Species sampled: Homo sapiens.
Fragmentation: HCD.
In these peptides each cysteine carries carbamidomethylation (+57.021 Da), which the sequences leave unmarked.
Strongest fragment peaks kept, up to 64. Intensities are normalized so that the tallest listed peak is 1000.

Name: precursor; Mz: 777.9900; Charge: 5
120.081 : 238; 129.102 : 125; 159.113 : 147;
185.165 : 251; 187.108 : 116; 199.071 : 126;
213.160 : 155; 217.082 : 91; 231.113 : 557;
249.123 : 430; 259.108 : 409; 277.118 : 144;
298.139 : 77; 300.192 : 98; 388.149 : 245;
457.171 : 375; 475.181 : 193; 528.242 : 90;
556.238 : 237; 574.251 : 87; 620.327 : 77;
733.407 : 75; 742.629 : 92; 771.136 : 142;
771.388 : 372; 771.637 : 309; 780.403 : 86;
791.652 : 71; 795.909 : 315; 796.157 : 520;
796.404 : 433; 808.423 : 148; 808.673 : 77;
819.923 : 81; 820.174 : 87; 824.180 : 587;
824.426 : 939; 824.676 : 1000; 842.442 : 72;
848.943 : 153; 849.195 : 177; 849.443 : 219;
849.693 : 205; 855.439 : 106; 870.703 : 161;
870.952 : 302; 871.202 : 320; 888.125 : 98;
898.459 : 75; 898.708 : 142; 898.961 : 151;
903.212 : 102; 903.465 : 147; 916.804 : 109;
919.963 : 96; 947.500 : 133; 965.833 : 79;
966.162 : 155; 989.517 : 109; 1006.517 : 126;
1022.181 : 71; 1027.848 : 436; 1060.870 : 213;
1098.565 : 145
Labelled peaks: 842.442 (y21^3+) | 888.125 (y22^3+) | 966.162 (y24^3+) | 277.118 (b2) | 259.108 (b2-H2O) | 388.149 (b3-H2O) | 475.181 (b4-H2O) | 574.251 (b5-H2O) | 249.123 (a2) | 120.081 (immonium F)
ID: EFESVLVDAFSHVAREADEGCKKPLERLLNIWQ
Certainty: 60%